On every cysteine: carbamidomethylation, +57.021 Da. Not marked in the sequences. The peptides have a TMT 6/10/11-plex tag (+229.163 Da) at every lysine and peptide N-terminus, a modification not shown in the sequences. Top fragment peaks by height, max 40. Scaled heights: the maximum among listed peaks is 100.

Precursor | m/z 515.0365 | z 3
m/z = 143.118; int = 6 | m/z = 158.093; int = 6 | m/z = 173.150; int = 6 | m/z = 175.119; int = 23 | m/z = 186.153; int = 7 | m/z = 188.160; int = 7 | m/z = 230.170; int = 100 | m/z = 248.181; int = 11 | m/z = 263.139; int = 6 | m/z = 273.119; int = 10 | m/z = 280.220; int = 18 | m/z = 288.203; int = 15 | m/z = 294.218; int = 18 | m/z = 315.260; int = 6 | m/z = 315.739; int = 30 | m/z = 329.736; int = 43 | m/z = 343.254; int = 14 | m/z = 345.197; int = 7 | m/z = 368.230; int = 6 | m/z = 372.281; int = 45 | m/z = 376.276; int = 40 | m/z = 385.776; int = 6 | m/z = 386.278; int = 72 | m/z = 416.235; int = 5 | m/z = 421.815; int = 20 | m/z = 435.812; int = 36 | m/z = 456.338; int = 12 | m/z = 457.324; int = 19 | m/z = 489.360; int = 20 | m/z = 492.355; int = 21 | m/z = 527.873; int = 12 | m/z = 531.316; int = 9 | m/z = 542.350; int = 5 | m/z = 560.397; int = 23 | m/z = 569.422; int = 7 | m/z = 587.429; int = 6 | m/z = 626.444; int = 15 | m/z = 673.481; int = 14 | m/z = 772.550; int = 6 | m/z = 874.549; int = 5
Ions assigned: {"y1+ +K": 376.276, "y2+ +L": 489.360, "y3+ +A": 560.397, "y4+ +L": 673.481, "y5+ +V": 772.550, "b1+ +K": 587.429, "b1++": 294.218, "b2++ +A": 329.736, "b3++ +L": 386.278, "b4++ +V": 435.812, "b5++ +L": 492.355, "b6++ +A": 527.873, "whole tag": 230.170}
Best candidate: KALVLALK (very high, 99%)
Modifications: only the fixed ones | Share of listed intensity explained: 56% | Backbone bonds with an ion: 7 of 7 | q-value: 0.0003 | Measured neutral mass: 1542.088 Da

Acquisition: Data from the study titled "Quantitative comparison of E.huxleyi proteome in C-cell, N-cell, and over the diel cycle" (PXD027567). Sample organism: Emiliania huxleyi. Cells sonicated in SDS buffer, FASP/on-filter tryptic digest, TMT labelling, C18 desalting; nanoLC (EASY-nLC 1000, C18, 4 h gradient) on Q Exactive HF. The peptides result from digestion with trypsin. Fragmentation: HCD; instrument: Q Exactive HF.